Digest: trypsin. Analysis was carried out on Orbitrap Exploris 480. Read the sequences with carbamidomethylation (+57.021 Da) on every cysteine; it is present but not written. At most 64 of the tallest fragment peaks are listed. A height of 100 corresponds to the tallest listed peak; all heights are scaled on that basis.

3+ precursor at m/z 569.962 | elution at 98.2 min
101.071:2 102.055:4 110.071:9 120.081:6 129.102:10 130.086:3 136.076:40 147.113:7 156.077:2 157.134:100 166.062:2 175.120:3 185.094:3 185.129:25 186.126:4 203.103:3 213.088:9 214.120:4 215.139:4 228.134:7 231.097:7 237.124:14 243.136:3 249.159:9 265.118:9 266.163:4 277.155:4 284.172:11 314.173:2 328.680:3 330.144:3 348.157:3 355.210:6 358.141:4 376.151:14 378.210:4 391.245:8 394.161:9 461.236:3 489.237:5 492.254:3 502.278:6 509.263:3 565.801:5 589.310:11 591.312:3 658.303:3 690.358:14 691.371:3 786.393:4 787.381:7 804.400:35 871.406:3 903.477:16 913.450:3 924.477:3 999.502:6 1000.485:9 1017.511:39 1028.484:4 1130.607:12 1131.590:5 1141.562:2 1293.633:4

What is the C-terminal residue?
Lysine, K.

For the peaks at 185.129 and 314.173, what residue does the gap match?
Subtraction gives 129.044, which matches the residue mass of glutamate (E) (129.043).

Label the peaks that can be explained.
102.055 (immonium E), 110.071 (immonium H), 120.081 (immonium F), 129.102 (y1-18), 130.086 (y1-17), 136.076 (immonium Y), 147.113 (y1), 157.134 (a2), 185.129 (b2), 186.126 (internal-NV-28), 203.103 (internal-ET-28), 213.088 (internal-ET-18), 214.120 (internal-NV), 215.139 (internal-IE-28), 228.134 (internal-IN), 231.097 (internal-ET), 237.124 (internal-TY-28), 243.136 (internal-IE), 249.159 (internal-YI-28), 265.118 (internal-TY), 266.163 (y2-18), 277.155 (internal-YI), 284.172 (y2), 314.173 (b3), 355.210 (y3), 376.151 (internal-ETY-18), 394.161 (internal-ETY), 502.278 (y4), 509.263 (y9^2), 565.801 (y10^2), 589.310 (y5), 690.358 (y6), 691.371 (b6), 786.393 (y7-18), 787.381 (y7-17), 804.400 (y7), 903.477 (y8), 999.502 (y9-18), 1000.485 (y9-17), 1017.511 (y9), 1130.607 (y10)

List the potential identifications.
AIETYINVNTSFAHK
Confidence: very strong
Competing matches: none

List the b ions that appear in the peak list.
b2, b3 and b6.

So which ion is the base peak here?
You are looking at a2 at m/z 157.134, which corresponds to the first 2 residues (AI), charge 1+, minus CO.

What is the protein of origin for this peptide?
Inner membrane mitoribosome receptor MBA1, mitochondrial (MBA1, P38300), residues 119 to 133.